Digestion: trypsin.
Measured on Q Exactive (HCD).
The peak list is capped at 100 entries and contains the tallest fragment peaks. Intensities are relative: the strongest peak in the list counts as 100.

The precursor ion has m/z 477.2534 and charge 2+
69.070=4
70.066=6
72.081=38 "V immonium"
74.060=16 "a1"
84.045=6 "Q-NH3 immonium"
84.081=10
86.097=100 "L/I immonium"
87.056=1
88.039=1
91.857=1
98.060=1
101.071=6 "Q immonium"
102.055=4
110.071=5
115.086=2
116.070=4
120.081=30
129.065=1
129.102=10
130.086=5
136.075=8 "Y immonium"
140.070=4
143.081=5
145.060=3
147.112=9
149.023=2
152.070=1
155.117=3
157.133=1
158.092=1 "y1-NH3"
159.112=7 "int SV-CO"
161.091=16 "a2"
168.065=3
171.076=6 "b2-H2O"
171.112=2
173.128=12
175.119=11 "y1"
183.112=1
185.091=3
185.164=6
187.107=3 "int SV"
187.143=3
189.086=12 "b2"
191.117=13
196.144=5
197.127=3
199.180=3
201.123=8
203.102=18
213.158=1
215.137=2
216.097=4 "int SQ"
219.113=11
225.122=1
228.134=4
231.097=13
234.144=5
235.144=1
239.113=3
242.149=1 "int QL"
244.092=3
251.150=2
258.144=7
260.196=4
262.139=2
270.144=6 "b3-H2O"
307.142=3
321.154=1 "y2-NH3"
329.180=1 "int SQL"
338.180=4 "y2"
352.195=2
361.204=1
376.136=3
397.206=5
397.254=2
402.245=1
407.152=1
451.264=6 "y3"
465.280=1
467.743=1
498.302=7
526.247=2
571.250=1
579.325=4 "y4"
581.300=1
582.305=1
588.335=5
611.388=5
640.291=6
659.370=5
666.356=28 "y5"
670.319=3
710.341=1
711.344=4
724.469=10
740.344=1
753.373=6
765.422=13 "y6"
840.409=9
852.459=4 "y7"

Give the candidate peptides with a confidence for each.
TSVSQLYR
Probability: 99%

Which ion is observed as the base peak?
The peak at m/z 86.097 is assigned to L/I immonium, which represents the immonium ion of leucine or isoleucine.

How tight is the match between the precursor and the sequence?
Using the theoretical m/z of 477.2562, one obtains an error of -5.8 ppm.

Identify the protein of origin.
DNA-directed RNA polymerase III subunit RPC1 (RPO31, P04051), residues 1054 to 1061.

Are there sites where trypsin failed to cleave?
No site was missed.